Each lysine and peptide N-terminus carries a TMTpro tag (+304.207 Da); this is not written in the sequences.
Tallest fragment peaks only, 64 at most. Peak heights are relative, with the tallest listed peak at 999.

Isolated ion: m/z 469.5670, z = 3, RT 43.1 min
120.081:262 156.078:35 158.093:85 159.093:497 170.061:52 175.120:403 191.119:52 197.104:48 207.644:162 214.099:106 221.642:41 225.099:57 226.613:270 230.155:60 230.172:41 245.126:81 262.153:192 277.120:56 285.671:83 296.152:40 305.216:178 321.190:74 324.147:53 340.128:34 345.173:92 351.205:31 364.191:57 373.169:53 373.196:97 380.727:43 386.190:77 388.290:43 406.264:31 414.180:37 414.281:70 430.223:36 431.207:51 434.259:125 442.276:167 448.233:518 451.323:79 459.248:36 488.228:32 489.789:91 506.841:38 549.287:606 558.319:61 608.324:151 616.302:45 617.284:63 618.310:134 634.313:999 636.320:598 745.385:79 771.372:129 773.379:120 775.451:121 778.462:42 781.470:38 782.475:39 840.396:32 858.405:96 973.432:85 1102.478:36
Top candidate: EDSHWWSR
Confidence: 0.99
Other possibilities: none close
Modified residues: only the fixed ones; Molecular formula: C57[13C]7H88N16[15N]2O18; Mass error: +6.5 ppm; Matched intensity: 70%; Cleavages seen: 7 of 7; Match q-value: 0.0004; Source protein: Mitochondrial inner membrane m-AAA protease component AFG3L2 (Afg3l2, Q8JZQ2); Taxon: Mus musculus; Neutral mass: 1405.679 Da; Residues the ladder does not order: none
Peaks accounted for: 175.120 = y1+; 262.153 = y2+; 448.233 = y3+; 634.313 = y4+; 771.372 = y5+; 386.190 = y5++; 858.405 = y6+; 973.432 = y7+; 434.259 = b1+; 549.287 = b2+; 636.320 = b3+; 773.379 = b4+; 158.093 = y1-NH3+; 245.126 = y2-NH3+; 430.223 = y3-H2O+; 431.207 = y3-NH3+; 616.302 = y4-H2O+; 617.284 = y4-NH3+; 840.396 = y6-H2O+; 618.310 = b3-H2O+; 406.264 = a1+; 608.324 = a3+; 745.385 = a4+; 197.104 = int SH-CO; 225.099 = int SH; 296.152 = int HW-CO; 324.147 = int HW; 340.128 = int DSH; 345.173 = int WW-CO; 373.169 = int WW; 159.093 = W immonium; 305.216 = cleaved tag

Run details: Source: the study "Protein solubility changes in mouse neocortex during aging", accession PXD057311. Taxon: Mus musculus. Neocortex tissue fractions run on short gels, in-gel trypsin digestion, TMT 18-plex labelling, pooling, basic pH reverse phase fractionation, nano C18 LC-MS/MS (90 min gradient) in data-dependent HCD mode on an Orbitrap. Sample details: run type: fraction series; material: neocortex; fraction: basic pH fraction 64. enzyme=trypsin. Data were collected with HCD fragmentation on Orbitrap Exploris 480.